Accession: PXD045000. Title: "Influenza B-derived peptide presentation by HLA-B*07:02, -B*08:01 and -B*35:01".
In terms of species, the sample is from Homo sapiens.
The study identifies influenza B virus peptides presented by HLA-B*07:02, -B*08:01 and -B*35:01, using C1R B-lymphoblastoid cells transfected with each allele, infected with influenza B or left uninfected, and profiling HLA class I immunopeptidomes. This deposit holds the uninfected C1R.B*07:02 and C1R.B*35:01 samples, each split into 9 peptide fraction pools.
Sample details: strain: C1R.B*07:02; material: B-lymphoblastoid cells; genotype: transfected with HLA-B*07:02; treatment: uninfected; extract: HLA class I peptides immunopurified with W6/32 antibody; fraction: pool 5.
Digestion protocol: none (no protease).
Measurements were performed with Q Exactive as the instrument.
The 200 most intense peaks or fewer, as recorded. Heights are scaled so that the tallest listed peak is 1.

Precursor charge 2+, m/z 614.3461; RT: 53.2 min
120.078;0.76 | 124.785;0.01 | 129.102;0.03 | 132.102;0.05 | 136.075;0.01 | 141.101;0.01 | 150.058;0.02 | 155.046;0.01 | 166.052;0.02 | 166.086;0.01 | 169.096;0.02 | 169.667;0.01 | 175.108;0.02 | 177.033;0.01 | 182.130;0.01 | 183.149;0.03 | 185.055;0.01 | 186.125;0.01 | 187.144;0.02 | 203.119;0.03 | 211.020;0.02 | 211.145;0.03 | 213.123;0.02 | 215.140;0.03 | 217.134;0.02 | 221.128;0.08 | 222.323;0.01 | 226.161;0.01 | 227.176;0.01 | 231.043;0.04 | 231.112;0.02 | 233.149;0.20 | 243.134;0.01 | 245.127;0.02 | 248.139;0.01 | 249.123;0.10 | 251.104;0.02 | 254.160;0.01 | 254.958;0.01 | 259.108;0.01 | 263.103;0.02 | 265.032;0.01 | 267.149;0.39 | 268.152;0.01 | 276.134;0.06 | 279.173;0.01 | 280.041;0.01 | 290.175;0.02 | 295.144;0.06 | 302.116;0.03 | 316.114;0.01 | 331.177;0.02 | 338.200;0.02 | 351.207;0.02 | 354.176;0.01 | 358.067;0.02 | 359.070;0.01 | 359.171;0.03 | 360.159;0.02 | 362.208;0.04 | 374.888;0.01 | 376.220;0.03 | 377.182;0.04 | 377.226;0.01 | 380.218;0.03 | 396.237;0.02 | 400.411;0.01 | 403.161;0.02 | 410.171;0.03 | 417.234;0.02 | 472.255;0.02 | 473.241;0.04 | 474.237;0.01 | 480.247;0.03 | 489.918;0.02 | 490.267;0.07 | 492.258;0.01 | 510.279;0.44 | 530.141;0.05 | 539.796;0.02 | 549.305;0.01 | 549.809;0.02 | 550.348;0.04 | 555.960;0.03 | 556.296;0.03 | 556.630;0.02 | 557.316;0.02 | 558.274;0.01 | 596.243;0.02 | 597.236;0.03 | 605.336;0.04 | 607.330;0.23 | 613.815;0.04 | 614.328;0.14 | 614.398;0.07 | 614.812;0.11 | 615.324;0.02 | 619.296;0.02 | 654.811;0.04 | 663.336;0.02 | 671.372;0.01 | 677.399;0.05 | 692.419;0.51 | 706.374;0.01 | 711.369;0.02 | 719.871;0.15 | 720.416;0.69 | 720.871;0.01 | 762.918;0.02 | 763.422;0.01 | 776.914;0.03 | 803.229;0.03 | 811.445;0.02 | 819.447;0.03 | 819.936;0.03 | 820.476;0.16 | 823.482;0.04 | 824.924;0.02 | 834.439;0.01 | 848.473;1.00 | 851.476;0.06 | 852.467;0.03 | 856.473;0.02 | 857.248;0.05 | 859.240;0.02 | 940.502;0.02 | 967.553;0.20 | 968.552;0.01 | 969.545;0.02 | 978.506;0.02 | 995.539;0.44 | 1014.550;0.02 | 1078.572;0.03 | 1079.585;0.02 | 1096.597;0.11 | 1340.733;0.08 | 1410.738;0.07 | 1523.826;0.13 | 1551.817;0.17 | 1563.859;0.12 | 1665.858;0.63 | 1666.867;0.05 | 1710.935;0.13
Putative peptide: RPAANPIQFTL
Confidence in the match: firm
Chemical formula: C56H90N16O15 | Matched intensity: 45% | Bonds covered: 8 of 10 | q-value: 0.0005 | From protein: Ribonucleoside-diphosphate reductase large subunit (RRM1, P23921) | Position in protein: 742-752 | Order not fixed by the main ion series: R1-P2
Explained peaks: 132.10 [y(1)+], 233.15 [y(2)+], 380.22 [y(3)+], 254.16 [b(2)+], 396.24 [b(4)+], 510.28 [b(5)+], 607.33 [b(6)+], 720.42 [b(7)+], 848.47 [b(8)+], 995.54 [b(9)+], 1096.60 [b(10)+], 215.14 [y(2)-H2O+], 362.21 [y(3)-H2O+], 490.27 [y(4)-H2O+], 978.51 [b(9)-NH3+], 1078.57 [b(10)-H2O+], 539.80 [b(10)-H2O++], 692.42 [a(7)+], 820.48 [a(8)+], 967.55 [a(9)+], 605.34 [precursor-H2O++], 354.18 [int. PAAN], 359.17 [int. QFT-H2O], 377.18 [int. QFT], 968.55 [a(9)+ iso1], 1079.59 [b(10)-H2O+ iso1]